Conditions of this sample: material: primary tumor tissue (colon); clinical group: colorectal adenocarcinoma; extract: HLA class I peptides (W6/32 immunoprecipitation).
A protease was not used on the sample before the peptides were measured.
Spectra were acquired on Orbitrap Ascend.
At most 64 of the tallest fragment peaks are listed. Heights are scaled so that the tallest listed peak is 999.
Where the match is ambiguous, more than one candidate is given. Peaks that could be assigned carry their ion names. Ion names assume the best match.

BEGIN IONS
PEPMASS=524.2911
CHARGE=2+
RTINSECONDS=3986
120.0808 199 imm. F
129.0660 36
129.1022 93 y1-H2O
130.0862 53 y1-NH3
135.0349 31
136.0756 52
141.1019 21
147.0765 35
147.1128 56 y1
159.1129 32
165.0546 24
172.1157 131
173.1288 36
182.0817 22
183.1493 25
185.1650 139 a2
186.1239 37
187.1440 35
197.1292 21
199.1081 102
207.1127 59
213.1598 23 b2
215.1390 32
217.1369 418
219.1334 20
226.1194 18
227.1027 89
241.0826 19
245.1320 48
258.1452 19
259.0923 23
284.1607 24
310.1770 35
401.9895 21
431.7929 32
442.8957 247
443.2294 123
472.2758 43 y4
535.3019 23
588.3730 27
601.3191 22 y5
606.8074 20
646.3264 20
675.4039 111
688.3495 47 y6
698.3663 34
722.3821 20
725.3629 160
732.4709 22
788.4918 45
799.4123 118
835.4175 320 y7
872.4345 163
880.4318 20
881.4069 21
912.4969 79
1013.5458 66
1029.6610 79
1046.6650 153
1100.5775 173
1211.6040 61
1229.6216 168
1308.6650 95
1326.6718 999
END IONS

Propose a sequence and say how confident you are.
VIFSEPLDK, probability 99%

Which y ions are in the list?
y1, y4, y5, y6 and y7.

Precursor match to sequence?
Referenced to the computed m/z of 524.2897, the error is +2.7 ppm.